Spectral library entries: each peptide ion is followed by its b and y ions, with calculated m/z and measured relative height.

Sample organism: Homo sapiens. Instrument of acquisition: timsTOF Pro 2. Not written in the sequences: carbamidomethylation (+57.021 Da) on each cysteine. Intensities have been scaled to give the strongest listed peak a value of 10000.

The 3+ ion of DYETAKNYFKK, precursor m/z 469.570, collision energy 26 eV
<peaks>
m/z 275.208 I 6069 y(2)
m/z 279.098 I 7192 b(2)
m/z 350.195 I 6519 y(5)²⁺
m/z 408.140 I 4158 b(3)
m/z 414.242 I 2360 y(6)²⁺
m/z 422.276 I 5845 y(3)
m/z 449.761 I 4832 y(7)²⁺
m/z 500.285 I 10000 y(8)²⁺
m/z 509.188 I 3259 b(4)
m/z 564.806 I 7529 y(9)²⁺
m/z 585.340 I 6182 y(4)
m/z 646.338 I 1124 y(10)²⁺
m/z 699.382 I 2360 y(5)
m/z 822.363 I 5620 b(7)
m/z 827.477 I 2922 y(6)
m/z 898.515 I 5396 y(7)
m/z 999.562 I 2922 y(8)
</peaks>

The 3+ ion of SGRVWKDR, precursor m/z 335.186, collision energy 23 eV
<peaks>
m/z 290.146 I 2368 y(2)
m/z 301.162 I 10000 b(3)
m/z 400.230 I 2456 b(4)
m/z 418.241 I 3948 y(3)
m/z 430.248 I 2983 y(6)²⁺
m/z 458.759 I 4736 y(7)²⁺
m/z 586.310 I 2018 b(5)
m/z 604.320 I 877 y(4)
m/z 703.389 I 2720 y(5)
</peaks>

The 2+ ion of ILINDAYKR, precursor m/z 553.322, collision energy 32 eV
<peaks>
m/z 227.175 I 1469 b(2)
m/z 303.214 I 699 y(2)
m/z 466.277 I 1538 y(3)
m/z 537.314 I 10000 y(4)
m/z 652.341 I 6294 y(5)
m/z 766.384 I 6294 y(6)
m/z 879.468 I 7061 y(7)
m/z 992.552 I 1399 y(8)
</peaks>

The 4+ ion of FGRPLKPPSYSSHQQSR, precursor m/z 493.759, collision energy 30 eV
<peaks>
m/z 262.151 I 2810 y(2)
m/z 361.198 I 2698 b(3)
m/z 518.268 I 10000 y(4)
m/z 540.247 I 5732 y(9)²⁺
m/z 571.335 I 3147 b(5)
m/z 588.773 I 5508 y(10)²⁺
m/z 655.327 I 6519 y(5)
m/z 699.430 I 1236 b(6)
</peaks>

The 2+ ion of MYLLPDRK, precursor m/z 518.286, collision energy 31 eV
<peaks>
m/z 295.111 I 10000 b(2)
m/z 303.214 I 1342 y(2)
m/z 408.195 I 1219 b(3)
m/z 418.241 I 3901 y(3)
m/z 515.294 I 2927 y(4)
m/z 628.378 I 1342 y(5)
m/z 741.462 I 5000 y(6)
m/z 904.525 I 7197 y(7)
</peaks>

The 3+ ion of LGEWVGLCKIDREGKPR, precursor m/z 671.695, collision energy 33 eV
<peaks>
m/z 300.155 I 7300 b(3)
m/z 371.720 I 2263 y(6)²⁺
m/z 457.288 I 3357 y(4)
m/z 486.235 I 876 b(4)
m/z 549.823 I 3140 y(9)²⁺
m/z 585.303 I 3213 b(5)
m/z 586.331 I 2627 y(5)
m/z 629.838 I 1606 y(10)²⁺
m/z 642.325 I 876 b(6)
m/z 686.380 I 2627 y(11)²⁺
m/z 714.377 I 3140 b(12)²⁺
m/z 714.891 I 10000 y(12)²⁺
m/z 742.432 I 803 y(6)
m/z 755.409 I 3213 b(7)
m/z 764.425 I 4817 y(13)²⁺
m/z 857.459 I 5693 y(7)
m/z 857.464 I 7739 y(14)²⁺
m/z 921.986 I 730 y(15)²⁺
m/z 950.497 I 4817 y(16)²⁺
m/z 1043.534 I 1825 b(9)
</peaks>

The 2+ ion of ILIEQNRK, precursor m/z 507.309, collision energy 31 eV
<peaks>
m/z 417.257 I 3977 y(3)
m/z 545.315 I 3157 y(4)
m/z 674.358 I 10000 y(5)
m/z 787.442 I 4385 y(6)
m/z 900.526 I 2808 y(7)
</peaks>

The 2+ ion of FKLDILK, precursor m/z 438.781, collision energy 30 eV
<peaks>
m/z 276.171 I 6421 b(2)
m/z 488.308 I 4321 y(4)
m/z 504.282 I 10000 b(4)
m/z 601.392 I 7656 y(5)
m/z 729.487 I 2839 y(6)
m/z 730.450 I 6050 b(6)
</peaks>

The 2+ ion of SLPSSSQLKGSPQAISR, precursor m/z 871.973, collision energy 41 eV
<peaks>
m/z 262.151 I 8774 y(2)
m/z 671.383 I 10000 y(6)
m/z 758.416 I 9185 y(7)
m/z 815.437 I 7959 y(8)
m/z 928.510 I 4695 b(9)
m/z 943.532 I 9390 y(9)
m/z 985.531 I 2654 b(10)
m/z 1056.616 I 5508 y(10)
m/z 1072.563 I 4490 b(11)
m/z 1184.675 I 8164 y(11)
</peaks>